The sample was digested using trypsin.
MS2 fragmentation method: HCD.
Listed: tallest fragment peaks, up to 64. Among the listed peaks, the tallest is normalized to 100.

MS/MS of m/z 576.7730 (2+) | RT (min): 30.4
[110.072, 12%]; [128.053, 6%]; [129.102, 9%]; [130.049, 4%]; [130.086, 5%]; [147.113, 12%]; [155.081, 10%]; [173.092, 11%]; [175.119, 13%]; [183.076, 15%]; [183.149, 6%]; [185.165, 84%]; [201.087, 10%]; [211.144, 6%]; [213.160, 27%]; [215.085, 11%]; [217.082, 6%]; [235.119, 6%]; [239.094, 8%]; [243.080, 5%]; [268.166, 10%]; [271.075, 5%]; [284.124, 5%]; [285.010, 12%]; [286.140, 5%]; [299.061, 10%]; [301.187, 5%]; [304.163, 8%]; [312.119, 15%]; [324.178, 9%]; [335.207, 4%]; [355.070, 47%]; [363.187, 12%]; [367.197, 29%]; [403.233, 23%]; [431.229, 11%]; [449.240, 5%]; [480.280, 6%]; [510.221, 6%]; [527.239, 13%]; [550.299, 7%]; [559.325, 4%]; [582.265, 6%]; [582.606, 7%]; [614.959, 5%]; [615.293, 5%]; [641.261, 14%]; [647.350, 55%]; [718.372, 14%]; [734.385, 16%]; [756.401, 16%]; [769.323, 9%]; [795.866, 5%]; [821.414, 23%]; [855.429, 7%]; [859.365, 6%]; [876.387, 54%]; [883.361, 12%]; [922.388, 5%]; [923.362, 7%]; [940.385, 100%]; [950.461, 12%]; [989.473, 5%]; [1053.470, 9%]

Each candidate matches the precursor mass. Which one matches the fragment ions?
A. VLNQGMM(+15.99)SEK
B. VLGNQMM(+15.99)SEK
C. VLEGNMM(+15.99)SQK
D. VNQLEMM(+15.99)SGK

Candidate B: VLGNQMM(+15.99)SEK.

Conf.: highly likely, 95%
Lower-ranked matches: VLGNQM(+15.99)MSEK, less likely, 5%
Ions assigned (top candidate):
mz,ion
129.102,y1-H2O
130.086,y1-NH3
147.113,y1
185.165,a2
213.160,b2
363.187,y3
367.197,b4-NH3
510.221,y4
527.239,y9^2
641.261,y5
769.323,y6
876.387,y8-CH4SO
883.361,y7
923.362,y8-NH3
940.385,y8
989.473,y9-CH4SO
1053.470,y9